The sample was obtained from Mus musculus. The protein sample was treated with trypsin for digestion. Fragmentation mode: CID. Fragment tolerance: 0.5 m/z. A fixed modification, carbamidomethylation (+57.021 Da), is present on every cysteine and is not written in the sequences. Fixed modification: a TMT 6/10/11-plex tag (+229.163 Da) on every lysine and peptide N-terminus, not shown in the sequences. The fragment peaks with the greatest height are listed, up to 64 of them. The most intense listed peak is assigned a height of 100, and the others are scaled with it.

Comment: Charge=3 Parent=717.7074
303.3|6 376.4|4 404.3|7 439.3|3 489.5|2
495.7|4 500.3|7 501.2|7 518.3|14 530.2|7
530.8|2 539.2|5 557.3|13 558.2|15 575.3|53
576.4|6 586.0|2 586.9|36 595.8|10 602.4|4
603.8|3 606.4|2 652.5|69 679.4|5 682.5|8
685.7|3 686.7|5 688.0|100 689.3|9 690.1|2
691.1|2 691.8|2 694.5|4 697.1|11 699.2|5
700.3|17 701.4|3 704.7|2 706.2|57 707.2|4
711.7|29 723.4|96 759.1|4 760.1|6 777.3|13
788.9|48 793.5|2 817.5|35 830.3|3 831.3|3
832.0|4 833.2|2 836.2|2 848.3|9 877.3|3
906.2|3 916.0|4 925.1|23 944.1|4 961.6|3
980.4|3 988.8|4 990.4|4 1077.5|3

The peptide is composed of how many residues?
Residue count: 17.

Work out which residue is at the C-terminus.
Arginine, written R.

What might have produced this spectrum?
  EDQFQLSLLAAMGNTQR | secure, 99%

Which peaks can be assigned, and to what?
* 404.3 = y3
* 518.3 = y4
* 575.3 = y5
* 706.2 = y6
* 777.3 = y7
* 848.3 = y8
* 961.6 = y9
* 877.3 = b5
* 990.4 = b6
* 1077.5 = b7
* 595.8 = b8²⁺
* 652.5 = b9²⁺
* 688.0 = b10²⁺
* 723.4 = b11²⁺
* 788.9 = b12²⁺
* 817.5 = b13²⁺
* 925.1 = b15²⁺
* 500.3 = y4-H2O
* 557.3 = y5-H2O
* 558.2 = y5-NH3
* 689.3 = y6-NH3
* 586.9 = b8-H2O²⁺
* 711.7 = prec-H2O³⁺
* 576.4 = y5+i
* 707.2 = y6+i

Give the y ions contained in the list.
y3, y4, y5, y6, y7, y8 and y9.